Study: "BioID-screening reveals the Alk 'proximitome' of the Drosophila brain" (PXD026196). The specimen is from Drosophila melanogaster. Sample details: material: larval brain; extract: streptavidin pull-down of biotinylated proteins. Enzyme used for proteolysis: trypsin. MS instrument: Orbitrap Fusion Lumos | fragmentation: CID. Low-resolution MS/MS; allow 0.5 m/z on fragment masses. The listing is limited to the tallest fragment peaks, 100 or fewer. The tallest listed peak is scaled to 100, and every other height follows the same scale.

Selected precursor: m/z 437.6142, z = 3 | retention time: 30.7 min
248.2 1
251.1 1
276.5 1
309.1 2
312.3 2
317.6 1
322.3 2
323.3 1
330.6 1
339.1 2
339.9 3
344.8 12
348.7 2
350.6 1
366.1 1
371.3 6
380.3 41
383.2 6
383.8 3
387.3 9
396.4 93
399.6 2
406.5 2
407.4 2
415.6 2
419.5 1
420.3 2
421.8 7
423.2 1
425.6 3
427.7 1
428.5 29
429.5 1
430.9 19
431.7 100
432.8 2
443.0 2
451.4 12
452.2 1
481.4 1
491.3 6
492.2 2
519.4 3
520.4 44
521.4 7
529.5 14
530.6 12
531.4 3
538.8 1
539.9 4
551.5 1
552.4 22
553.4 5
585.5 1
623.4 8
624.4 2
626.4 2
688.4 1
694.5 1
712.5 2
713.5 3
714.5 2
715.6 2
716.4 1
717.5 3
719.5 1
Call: SK(+304.21)PAATK(+304.21)
Match confidence: highly likely, 95%
Other candidates: none close
Chemical formula: C46[13C]14H105N11[15N]4O16; Calculated monoisotopic mass: 1309.8215 Da; Mass error: -0.5 ppm; Share of listed intensity explained: 70%; Cleavages seen: 4 of 6; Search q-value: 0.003; Measured neutral mass: 1309.821 Da
Annotation: b4^2 at 344.8 | b5^2 at 380.3 | y5-H2O^2 at 387.3 | y5^2 at 396.4 | b6^2 at 430.9 | prec-H2O^3 at 431.7 | y1 at 451.4 | y1 M+1 at 452.2 | b2 at 520.4 | b2 M+1 at 521.4 | y2 at 552.4 | y2 M+1 at 553.4 | y3 at 623.4 | y3 M+1 at 624.4